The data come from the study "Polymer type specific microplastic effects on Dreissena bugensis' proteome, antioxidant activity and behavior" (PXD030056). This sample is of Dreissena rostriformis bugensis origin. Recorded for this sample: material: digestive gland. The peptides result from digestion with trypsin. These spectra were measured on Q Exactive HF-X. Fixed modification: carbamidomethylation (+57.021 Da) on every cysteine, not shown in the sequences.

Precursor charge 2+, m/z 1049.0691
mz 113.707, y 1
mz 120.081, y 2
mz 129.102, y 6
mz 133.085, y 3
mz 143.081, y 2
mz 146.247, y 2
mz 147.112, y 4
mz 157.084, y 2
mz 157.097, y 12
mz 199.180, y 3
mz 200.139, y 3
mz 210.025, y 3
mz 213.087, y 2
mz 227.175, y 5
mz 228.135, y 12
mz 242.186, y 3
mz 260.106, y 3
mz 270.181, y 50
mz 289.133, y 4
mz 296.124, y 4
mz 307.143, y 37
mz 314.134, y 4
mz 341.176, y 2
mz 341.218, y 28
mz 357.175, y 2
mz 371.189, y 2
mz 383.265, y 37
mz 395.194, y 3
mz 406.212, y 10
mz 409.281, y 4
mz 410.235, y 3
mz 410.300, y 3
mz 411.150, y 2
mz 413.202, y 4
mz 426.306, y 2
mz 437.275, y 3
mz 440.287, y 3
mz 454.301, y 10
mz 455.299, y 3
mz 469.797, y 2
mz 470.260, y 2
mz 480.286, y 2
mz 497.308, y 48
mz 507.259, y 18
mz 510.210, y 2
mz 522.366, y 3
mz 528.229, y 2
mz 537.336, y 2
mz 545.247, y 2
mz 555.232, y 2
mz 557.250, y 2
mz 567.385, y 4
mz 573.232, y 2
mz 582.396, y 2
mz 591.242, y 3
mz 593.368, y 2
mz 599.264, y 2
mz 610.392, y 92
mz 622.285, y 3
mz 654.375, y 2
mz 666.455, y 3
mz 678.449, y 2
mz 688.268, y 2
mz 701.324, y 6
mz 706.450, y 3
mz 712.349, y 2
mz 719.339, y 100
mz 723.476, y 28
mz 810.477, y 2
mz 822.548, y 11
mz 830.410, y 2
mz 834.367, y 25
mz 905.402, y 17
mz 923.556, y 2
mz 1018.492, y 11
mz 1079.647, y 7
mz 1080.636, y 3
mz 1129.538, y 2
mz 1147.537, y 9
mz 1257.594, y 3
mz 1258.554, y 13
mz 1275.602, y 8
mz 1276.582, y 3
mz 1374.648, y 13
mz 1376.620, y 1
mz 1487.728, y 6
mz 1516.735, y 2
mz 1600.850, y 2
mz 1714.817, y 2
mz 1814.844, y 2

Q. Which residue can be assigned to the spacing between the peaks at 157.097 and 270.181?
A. The observed gap, 113.084, agrees with the residue mass of leucine or isoleucine (L/I), 113.084.

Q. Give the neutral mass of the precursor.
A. 2096.124 Da; that is (m/z − 1.00728) times 2.

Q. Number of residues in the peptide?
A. 18 residues.

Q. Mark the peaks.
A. y1 = 147.112, y2 = 307.143, y3 = 406.212, y4 = 507.259, y5 = 622.285, y6 = 719.339, y7 = 834.367, y8 = 905.402, y9 = 1018.492, y10 = 1147.537, y12 = 1374.648, y13 = 1487.728, b1 = 157.097, b2 = 270.181, b3 = 383.265, b4 = 497.308, b5 = 610.392, b6 = 723.476, b7 = 822.548, b9 = 1079.647, y2-H2O = 289.133, y6-H2O = 701.324, y11-NH3 = 1258.554, b4-NH3 = 480.286, b5-NH3 = 593.368, b6-NH3 = 706.450, a1 = 129.102, a2 = 242.186, a5 = 582.396, II-CO internal = 199.180, IN-CO internal = 200.139, DP internal = 213.087, II internal = 227.175, IN internal = 228.135, VC internal = 260.106, PDT-H2O internal = 296.124, PDT internal = 314.134, IIN internal = 341.218, VQE internal = 357.175, PDTV internal = 413.202, NLLV internal = 440.287, IINL internal = 454.301, LVQE internal = 470.260, PDTVC internal = 573.232

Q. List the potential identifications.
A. [Carbamyl]-LIINLLVQELADPDTVCK
How sure: 90%

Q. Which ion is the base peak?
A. You are looking at y6 at m/z 719.339, which corresponds to the last 6 residues (PDTVCK), charge 1+.

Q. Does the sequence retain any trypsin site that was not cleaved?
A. No missed cleavages.